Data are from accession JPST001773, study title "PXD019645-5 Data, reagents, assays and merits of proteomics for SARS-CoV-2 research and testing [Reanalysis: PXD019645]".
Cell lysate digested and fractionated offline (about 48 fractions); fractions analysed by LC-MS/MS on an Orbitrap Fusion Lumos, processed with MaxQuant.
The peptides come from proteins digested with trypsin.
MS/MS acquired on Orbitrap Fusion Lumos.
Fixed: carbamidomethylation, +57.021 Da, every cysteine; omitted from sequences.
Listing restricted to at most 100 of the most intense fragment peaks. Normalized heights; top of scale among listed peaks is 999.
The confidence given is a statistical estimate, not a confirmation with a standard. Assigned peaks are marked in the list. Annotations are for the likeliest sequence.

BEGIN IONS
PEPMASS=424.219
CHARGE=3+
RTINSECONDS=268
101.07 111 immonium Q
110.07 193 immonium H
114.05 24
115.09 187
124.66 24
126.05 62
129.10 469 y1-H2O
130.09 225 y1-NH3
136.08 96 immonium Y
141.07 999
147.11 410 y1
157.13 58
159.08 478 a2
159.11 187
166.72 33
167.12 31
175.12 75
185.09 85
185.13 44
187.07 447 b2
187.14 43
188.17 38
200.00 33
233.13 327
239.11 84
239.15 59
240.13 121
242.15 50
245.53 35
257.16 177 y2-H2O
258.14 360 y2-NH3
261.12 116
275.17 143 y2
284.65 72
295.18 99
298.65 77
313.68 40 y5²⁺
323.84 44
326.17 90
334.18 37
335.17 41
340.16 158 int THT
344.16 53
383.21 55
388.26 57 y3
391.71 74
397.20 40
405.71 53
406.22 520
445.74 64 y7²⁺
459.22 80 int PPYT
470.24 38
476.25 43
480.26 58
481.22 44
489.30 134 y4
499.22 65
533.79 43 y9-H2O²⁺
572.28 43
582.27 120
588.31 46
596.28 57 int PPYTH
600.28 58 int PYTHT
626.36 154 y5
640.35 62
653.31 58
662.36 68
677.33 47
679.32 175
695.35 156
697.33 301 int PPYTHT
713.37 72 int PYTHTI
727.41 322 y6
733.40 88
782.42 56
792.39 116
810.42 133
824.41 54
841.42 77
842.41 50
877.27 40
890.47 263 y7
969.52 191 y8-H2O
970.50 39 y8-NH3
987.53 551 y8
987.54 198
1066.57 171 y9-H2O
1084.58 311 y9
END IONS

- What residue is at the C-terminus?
  Lysine (K).

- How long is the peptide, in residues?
  Number of residues: 11.

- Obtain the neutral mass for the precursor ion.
  The expression (m/z − 1.00728) × 3 evaluates to 1269.635 Da.

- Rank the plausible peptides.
  ADPPYTHTIQK
Estimated probability: 99%